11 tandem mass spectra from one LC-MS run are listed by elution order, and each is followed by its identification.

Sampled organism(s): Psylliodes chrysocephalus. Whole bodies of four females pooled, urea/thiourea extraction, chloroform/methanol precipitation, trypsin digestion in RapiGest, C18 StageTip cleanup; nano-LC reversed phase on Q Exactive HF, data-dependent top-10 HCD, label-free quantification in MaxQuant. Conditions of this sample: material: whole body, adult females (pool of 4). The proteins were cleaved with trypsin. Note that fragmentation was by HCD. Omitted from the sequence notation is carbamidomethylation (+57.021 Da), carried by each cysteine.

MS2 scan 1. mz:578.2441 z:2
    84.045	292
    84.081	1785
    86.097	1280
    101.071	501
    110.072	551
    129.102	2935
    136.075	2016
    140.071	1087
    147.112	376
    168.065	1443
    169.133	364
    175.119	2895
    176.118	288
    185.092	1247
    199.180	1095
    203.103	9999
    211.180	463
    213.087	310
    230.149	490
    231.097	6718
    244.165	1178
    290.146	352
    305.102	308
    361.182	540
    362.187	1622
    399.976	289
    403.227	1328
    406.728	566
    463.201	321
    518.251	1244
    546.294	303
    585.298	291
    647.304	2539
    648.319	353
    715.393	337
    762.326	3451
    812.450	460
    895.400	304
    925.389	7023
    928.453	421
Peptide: TEYDEDIDR
Estimated confidence: 0.99
Elemental formula: C47H70N12O22
Monoisotopic mass: 1154.4728 Da
Mass error: +0.8 ppm
Cleavages seen: 7 of 8
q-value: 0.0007
Peak identities: 84.045 (imm(E-H2O)), 86.097 (imm(L/I)), 136.075 (imm(Y)), 175.119 (y1), 203.103 (a2), 213.087 (b2-H2O), 231.097 (b2), 290.146 (y2), 403.227 (y3), 463.201 (y7++), 518.251 (y4), 647.304 (y5), 762.326 (y6), 925.389 (y7)

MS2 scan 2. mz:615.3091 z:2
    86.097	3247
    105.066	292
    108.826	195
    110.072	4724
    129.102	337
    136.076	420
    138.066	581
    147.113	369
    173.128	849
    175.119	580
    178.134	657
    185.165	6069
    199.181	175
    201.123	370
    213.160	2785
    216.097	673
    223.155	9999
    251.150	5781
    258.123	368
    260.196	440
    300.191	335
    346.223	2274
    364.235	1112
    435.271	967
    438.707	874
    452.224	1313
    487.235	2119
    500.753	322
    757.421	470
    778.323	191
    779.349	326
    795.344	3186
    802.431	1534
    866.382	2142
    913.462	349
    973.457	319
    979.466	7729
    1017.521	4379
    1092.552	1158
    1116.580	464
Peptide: HILAPMDNYR
Estimated confidence: 0.99
Elemental formula: C54H84N16O15S
Monoisotopic mass: 1228.6023 Da
Mass error: +1.1 ppm
Cleavages seen: 6 of 9
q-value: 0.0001
Peak identities: 86.097 (imm(L/I)), 110.072 (imm(H)), 136.076 (imm(Y)), 175.119 (y1), 223.155 (a2), 251.150 (b2), 346.223 (b3-H2O), 364.235 (b3), 435.271 (b4), 452.224 (y3), 778.323 (y6-NH3), 795.344 (y6), 866.382 (y7), 979.466 (y8), 1092.552 (y9)

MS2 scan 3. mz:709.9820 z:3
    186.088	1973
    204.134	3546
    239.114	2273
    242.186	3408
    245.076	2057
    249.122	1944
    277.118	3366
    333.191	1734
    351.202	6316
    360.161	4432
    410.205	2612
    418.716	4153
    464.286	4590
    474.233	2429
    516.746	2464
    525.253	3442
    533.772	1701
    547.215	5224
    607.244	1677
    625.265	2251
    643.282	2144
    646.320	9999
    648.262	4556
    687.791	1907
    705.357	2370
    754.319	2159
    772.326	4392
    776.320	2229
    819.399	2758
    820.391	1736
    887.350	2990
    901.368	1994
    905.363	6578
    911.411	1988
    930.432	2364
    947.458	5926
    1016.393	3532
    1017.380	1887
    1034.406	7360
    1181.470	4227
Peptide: LKGQYDNQFEEQTHFED
Estimated confidence: 0.99
Elemental formula: C93H130N24O34
Monoisotopic mass: 2126.9181 Da
Mass error: +2.8 ppm
Cleavages seen: 9 of 16
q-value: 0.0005
Peak identities: 186.088 (int. GQ), 239.114 (int. TH), 242.186 (b2), 245.076 (y2-H2O), 249.122 (int. FE-CO), 277.118 (int. FE), 410.205 (b7++), 474.233 (b8++), 547.215 (y4), 648.262 (y5), 705.357 (b6), 776.320 (y6), 819.399 (b7), 887.350 (y7-H2O), 905.363 (y7), 930.432 (b8-NH3), 947.458 (b8), 1016.393 (y8-H2O), 1017.380 (y8-NH3), 1034.406 (y8), 1181.470 (y9)

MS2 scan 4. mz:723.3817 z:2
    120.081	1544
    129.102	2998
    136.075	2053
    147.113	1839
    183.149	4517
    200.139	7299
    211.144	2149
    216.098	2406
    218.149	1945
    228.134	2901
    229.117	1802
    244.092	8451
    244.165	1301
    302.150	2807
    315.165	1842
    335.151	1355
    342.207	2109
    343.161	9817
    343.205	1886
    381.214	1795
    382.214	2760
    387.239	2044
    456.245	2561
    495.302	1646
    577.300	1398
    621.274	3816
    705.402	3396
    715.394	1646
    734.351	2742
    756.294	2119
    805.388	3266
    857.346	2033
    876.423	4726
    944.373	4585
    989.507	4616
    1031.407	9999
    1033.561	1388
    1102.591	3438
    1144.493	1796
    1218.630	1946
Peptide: NEVILAAGTMNSPK picked at isotope +1
Estimated confidence: 0.90
Elemental formula: C61H105N17O21S
Monoisotopic mass: 1443.7392 Da
Cleavages seen: 8 of 13
Peak identities: 129.102 (y1-H2O), 147.113 (y1), 216.098 (a2), 244.092 (b2), 244.165 (y2), 315.165 (a3), 343.161 (b3), 456.245 (b4), 734.351 (y7), 805.388 (y8), 876.423 (y9), 989.507 (y10), 1102.591 (y11)
Probably mixed in: FGPLSSTYEECR/2 at m/z 723.32, with 302.150 (b3), 335.151 (y2), 756.294 (y5), 857.346 (y6), 944.373 (y7), 1031.407 (y8), 1144.493 (y9)

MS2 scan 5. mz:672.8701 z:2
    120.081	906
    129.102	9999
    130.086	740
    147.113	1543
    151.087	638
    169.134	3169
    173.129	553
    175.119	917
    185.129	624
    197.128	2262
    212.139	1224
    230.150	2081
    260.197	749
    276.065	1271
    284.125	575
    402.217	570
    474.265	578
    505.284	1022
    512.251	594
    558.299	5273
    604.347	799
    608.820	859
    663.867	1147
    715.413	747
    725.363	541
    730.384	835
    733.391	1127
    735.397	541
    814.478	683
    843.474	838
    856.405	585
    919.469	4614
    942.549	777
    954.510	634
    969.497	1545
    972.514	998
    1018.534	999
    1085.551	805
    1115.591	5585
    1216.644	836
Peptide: KTPVWEVNMIK
Estimated confidence: 0.99
Elemental formula: C62H101N15O16S
Monoisotopic mass: 1343.7271 Da
Mass error: -1.1 ppm
Cleavages seen: 10 of 10
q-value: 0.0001
Peak identities: 129.102 (y1-H2O), 130.086 (y1-NH3), 147.113 (y1), 169.134 (int. PV-CO), 197.128 (int. PV), 212.139 (b2-H2O), 230.150 (b2), 260.197 (y2), 505.284 (y4), 512.251 (int. PVWE), 558.299 (y9++), 604.347 (y5), 608.820 (y10++), 663.867 (p-H2O++), 725.363 (int. PVWEVN), 733.391 (y6), 919.469 (y7), 954.510 (b8), 1018.534 (y8), 1085.551 (b9), 1115.591 (y9), 1216.644 (y10)

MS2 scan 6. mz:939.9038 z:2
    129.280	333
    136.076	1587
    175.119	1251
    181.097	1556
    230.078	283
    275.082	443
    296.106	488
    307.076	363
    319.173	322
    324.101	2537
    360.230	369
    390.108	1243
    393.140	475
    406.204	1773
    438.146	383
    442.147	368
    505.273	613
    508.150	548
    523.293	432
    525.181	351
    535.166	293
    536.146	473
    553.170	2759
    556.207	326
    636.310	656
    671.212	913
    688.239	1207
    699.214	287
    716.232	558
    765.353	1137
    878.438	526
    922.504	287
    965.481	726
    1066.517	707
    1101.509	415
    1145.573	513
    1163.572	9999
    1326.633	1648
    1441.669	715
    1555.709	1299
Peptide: YCNDYPTSIEMVSSGR
Estimated confidence: 0.99
Elemental formula: C78H119N21O29S2
Monoisotopic mass: 1877.7924 Da
Mass error: +0.3 ppm
Cleavages seen: 13 of 15
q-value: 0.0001
Peak identities: 136.076 (imm(Y)), 175.119 (y1), 230.078 (int. ND), 275.082 (int. CN), 296.106 (a2), 319.173 (y3), 324.101 (b2), 390.108 (int. CND), 393.140 (int. NDY), 406.204 (y4), 438.146 (b3), 505.273 (y5), 535.166 (b4-H2O), 536.146 (b4-NH3), 553.170 (b4), 636.310 (y6), 688.239 (a5), 699.214 (b5-NH3), 716.232 (b5), 765.353 (y7), 878.438 (y8), 965.481 (y9), 1066.517 (y10), 1145.573 (y11-H2O), 1163.572 (y11), 1326.633 (y12), 1441.669 (y13), 1555.709 (y14)

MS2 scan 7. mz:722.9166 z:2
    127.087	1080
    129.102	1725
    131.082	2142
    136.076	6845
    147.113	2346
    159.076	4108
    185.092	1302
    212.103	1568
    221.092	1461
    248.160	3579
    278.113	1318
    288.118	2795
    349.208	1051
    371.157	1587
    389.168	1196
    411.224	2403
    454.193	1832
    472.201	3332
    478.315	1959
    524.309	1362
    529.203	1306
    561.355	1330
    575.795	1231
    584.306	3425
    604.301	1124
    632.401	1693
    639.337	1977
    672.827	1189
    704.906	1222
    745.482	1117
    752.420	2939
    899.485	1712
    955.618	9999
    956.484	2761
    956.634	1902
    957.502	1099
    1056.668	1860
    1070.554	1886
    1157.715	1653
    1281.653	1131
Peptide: SAETTPLIAIVTTK
Estimated confidence: 0.99
Elemental formula: C64H113N15O22
Monoisotopic mass: 1443.8185 Da
Mass error: +0.1 ppm
Cleavages seen: 10 of 13
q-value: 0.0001
Peak identities: 129.102 (y1-H2O), 131.082 (a2), 147.113 (y1), 159.076 (b2), 248.160 (y2), 288.118 (b3), 349.208 (y3), 371.157 (b4-H2O), 389.168 (b4), 472.201 (b5-H2O), 478.315 (y9++), 561.355 (y5), 632.401 (y6), 745.482 (y7), 955.618 (y9), 1056.668 (y10), 1157.715 (y11)

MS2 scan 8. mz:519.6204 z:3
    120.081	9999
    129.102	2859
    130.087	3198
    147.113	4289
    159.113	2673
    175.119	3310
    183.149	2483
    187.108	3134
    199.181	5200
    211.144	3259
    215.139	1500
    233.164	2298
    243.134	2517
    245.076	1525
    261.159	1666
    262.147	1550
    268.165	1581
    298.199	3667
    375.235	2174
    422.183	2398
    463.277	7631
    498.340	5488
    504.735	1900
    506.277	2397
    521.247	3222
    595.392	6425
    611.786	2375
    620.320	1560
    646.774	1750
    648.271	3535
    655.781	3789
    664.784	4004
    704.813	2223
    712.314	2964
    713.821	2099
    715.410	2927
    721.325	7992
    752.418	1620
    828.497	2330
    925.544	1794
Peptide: SVLPGILEQVVSCR
Estimated confidence: 0.90
Elemental formula: C67H117N19O21S
Monoisotopic mass: 1555.8392 Da
Mass error: +0.1 ppm
Cleavages seen: 5 of 13
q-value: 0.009
Peak identities: 159.113 (a2), 175.119 (y1), 187.108 (b2), 422.183 (y3), 521.247 (y4), 620.320 (y5)

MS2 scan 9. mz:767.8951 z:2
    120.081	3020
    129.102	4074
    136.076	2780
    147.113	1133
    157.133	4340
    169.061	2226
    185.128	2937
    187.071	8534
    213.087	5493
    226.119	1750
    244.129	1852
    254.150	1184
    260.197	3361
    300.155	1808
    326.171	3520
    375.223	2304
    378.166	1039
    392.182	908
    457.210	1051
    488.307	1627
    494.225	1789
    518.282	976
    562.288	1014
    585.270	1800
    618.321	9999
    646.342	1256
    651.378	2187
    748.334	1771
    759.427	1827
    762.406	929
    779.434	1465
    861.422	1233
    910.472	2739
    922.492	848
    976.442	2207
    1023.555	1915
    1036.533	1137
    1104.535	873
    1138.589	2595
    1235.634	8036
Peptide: EGLPDLMQYLDKL
Estimated confidence: 0.99
Elemental formula: C69H111N15O22S
Monoisotopic mass: 1533.7749 Da
Mass error: +0.5 ppm
Cleavages seen: 10 of 12
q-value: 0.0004
Peak identities: 136.076 (imm(Y)), 169.061 (b2-H2O), 187.071 (b2), 213.087 (int. PD), 244.129 (int. DK), 260.197 (y2), 300.155 (b3), 326.171 (int. LPD), 375.223 (y3), 392.182 (int. YLD), 457.210 (int. PDLM), 488.307 (y4), 494.225 (b5-H2O), 585.270 (int. PDLMQ), 618.321 (y10++), 651.378 (y5), 748.334 (int. PDLMQY), 762.406 (y6-NH3), 779.434 (y6), 910.472 (y7), 1023.555 (y8), 1138.589 (y9), 1235.634 (y10)

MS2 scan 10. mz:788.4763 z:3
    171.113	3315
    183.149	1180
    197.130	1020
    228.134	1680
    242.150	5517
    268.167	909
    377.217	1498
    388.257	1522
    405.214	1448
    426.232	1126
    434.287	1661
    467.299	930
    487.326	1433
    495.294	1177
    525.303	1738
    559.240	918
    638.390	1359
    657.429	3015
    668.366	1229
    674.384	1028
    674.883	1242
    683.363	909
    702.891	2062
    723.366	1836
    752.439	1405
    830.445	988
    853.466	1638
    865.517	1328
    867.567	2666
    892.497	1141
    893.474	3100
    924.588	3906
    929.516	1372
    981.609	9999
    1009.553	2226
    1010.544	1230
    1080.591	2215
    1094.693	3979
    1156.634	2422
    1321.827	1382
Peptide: AVAYPVTGAVLGGIIGGPIGLVAGLK
Estimated confidence: 0.99
Elemental formula: C111H187N27O29
Monoisotopic mass: 2362.3988 Da
Mass error: +3.5 ppm
Cleavages seen: 14 of 25
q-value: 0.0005
Peak identities: 171.113 (b2), 197.130 (int. PV), 228.134 (int. GAV), 242.150 (b3), 268.167 (int. GPI), 377.217 (a4), 388.257 (y4), 405.214 (b4), 426.232 (int. PVTGA), 434.287 (y9++), 487.326 (y5), 525.303 (int. PVTGAV), 657.429 (y7), 830.445 (b9), 867.567 (y9), 924.588 (y10), 929.516 (b10), 981.609 (y11), 1094.693 (y12), 1156.634 (b13), 1321.827 (y15)

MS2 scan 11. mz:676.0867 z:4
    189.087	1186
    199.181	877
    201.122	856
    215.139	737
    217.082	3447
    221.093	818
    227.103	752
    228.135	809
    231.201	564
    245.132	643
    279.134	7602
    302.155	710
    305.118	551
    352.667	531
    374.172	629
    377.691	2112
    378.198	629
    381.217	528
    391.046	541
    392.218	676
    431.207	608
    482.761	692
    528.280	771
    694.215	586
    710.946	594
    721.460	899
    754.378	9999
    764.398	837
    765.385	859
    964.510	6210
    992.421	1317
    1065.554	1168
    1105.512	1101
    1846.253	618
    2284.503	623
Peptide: SELTGNFENLVVAMMTPLPEFYAK
Estimated confidence: 0.90
Elemental formula: C123H189N27O37S2
Monoisotopic mass: 2700.3179 Da
Mass error: -0.1 ppm
Cleavages seen: 9 of 23
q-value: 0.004
Peak identities: 189.087 (a2), 201.122 (y2-NH3), 215.139 (int. LT), 217.082 (b2), 227.103 (int. PE), 228.135 (int. NL), 374.172 (int. PEF), 377.691 (y6++), 381.217 (y3), 431.207 (b4), 482.761 (y8++), 528.280 (y4), 754.378 (y6), 964.510 (y8), 992.421 (b9), 1065.554 (y9), 1105.512 (b10)